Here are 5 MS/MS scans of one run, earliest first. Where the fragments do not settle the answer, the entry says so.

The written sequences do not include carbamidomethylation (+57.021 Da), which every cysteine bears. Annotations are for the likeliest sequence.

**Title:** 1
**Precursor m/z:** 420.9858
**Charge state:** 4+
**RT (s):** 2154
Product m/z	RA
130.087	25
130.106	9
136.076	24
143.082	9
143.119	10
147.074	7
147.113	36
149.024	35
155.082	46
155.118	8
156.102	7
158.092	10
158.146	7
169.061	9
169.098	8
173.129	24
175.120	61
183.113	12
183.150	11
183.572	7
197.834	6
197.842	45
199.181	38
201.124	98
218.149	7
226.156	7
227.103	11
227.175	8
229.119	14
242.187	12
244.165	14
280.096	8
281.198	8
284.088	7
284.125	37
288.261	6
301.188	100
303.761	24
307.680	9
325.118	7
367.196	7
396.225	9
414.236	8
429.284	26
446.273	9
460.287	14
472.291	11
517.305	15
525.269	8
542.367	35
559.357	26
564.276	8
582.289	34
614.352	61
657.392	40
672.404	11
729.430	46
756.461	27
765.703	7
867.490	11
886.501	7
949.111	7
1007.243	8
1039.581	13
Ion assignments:
y1-NH3	130.087
y1	147.113
a2	201.124
y2-H2O	226.156
b2	229.119
y2	244.165
GPE internal	284.125
y3	301.188
GDLK internal	414.236
y4	429.284
y5	542.367
y6	657.392
y7	756.461
y8-H2O	867.490
y10	1039.581
Best hit: VEGDLKGPEVDLKGPK 50% or VEGDLKGPEVDIKGPK 50%
The sequence fits with Ile and with Leu.

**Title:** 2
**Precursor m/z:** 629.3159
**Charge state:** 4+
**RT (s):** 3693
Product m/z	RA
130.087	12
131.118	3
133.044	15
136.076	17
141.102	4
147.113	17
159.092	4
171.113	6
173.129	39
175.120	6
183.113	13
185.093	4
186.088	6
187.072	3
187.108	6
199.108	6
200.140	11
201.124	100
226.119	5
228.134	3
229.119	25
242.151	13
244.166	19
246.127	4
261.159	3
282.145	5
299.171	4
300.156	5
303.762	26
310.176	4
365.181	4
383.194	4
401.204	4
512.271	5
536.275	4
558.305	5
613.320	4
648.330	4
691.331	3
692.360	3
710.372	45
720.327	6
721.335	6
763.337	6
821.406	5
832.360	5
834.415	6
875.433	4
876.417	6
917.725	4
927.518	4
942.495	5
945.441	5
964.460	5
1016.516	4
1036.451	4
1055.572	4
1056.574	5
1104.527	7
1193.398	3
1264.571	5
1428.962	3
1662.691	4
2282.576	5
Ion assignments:
y1-NH3	130.087
C(cam) immonium	133.044
Y immonium	136.076
y1	147.113
PT-CO internal	171.113
AN internal	186.088
PT internal	199.108
NL-CO internal	200.140
a2	201.124
QP internal	226.119
NL internal	228.134
b2	229.119
LQ internal	242.151
LF internal	261.159
PTT-H2O internal	282.145
LAN internal	299.171
PTT internal	300.156
y2	310.176
PTTT internal	401.204
y4	512.271
y5	613.320
y6-H2O	692.360
y6	710.372
y7-NH3	821.406
b7	875.433
b9	1104.527
b10	1264.571
Best hit: DLLFRDDTQCLANLQPTTTYK picked at isotope +1 90%

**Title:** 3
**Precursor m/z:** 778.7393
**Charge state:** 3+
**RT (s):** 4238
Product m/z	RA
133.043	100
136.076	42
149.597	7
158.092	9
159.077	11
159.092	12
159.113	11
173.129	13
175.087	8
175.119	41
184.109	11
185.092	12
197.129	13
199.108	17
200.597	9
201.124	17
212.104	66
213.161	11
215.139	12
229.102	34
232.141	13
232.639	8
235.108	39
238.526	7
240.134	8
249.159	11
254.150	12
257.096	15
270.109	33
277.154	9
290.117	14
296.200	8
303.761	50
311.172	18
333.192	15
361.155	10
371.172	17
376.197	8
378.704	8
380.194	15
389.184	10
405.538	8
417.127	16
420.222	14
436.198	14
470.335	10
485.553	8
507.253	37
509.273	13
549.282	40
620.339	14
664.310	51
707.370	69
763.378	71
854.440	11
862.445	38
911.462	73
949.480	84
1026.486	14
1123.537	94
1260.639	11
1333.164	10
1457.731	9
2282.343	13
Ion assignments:
C(cam) immonium	133.043
y1-NH3	158.092
y1	175.119
b2-H2O	197.129
b2	215.139
b3-H2O	254.150
TGM internal	290.117
TGMA internal	361.155
y3	436.198
y4	549.282
y5	664.310
y6	763.378
y7	862.445
y8	949.480
y11	1260.639
Best hit: LTGMAFRVPTPDVSVVDLTCR 90%
Likely interfering peptide: CLCPDGFSLSSTGR [z=2] - y2 232.141, y4 420.222, y5 507.253, y6 620.339, y7 707.370, y8 854.440, y9 911.462, y10 1026.486, y11 1123.537

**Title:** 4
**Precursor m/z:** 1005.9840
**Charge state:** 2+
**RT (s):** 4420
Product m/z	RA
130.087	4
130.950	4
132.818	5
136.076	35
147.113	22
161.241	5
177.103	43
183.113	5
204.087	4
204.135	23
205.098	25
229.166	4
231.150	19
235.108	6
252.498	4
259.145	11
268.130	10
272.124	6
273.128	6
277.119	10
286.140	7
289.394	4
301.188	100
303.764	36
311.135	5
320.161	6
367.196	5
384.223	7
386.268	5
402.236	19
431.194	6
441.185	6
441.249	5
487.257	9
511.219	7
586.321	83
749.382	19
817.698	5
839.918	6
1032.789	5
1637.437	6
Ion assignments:
y1-NH3	130.087
Y immonium	136.076
y1	147.113
a2	177.103
y2	204.135
b2	205.098
YA internal	235.108
DGV internal	272.124
FE internal	277.119
LDG internal	286.140
y3	301.188
GVY internal	320.161
y4-H2O	384.223
y4	402.236
YAFE internal	511.219
y6	586.321
y7	749.382
Best hit: GFLDGVYAFEYYPSTPGK 90%

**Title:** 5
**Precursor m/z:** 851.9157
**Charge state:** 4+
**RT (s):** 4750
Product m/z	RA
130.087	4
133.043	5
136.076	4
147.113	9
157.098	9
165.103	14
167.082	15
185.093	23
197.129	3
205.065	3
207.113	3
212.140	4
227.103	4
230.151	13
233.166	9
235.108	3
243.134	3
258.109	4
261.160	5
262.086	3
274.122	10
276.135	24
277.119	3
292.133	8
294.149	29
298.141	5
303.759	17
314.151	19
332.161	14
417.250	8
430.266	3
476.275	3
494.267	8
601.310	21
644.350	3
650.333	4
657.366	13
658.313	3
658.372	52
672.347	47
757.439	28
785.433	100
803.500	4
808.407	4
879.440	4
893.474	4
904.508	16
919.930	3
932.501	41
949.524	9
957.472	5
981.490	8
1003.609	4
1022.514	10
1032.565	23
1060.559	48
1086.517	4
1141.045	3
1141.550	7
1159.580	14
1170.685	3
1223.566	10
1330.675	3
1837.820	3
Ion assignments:
y1-NH3	130.087
y1	147.113
PS-CO internal	157.098
PS-H2O internal	167.082
PS internal	185.093
GM(ox) internal	205.065
SF-CO internal	207.113
PE internal	227.103
y2-CH4SO	230.151
LF-CO internal	233.166
SF internal	235.108
LF internal	261.160
FQ internal	276.135
y2-NH3	277.119
y2	294.149
APE internal	298.141
PSF-H2O internal	314.151
PSF internal	332.161
y4-CH4SO	430.266
y4	494.267
b5	601.310
a6	644.350
b6	672.347
a7	757.439
b7	785.433
y8-CH4SO	893.474
a8	904.508
b8	932.501
y8	957.472
y9-CH4SO	1022.514
a9	1032.565
b9	1060.559
y9	1086.517
y10-CH4SO	1159.580
y10	1223.566
Best hit: FRAPEALFQPSFLGM(ox)ESSGIHETTFNSIM(ox)K 90%

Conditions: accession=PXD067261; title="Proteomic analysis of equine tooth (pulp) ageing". Sample organism: Equus caballus. Label-free proteomics of horse cheek tooth dental pulp to characterise protein changes with ageing and dental disease. Teeth came from mature adult, old healthy and diseased (apical infection) horses, with old healthy teeth as age-matched controls for disease. Sample details: material: dental pulp of cheek tooth; extract: guanidine hydrochloride extract. The enzyme used for digestion was trypsin. These spectra were measured on Q Exactive HF.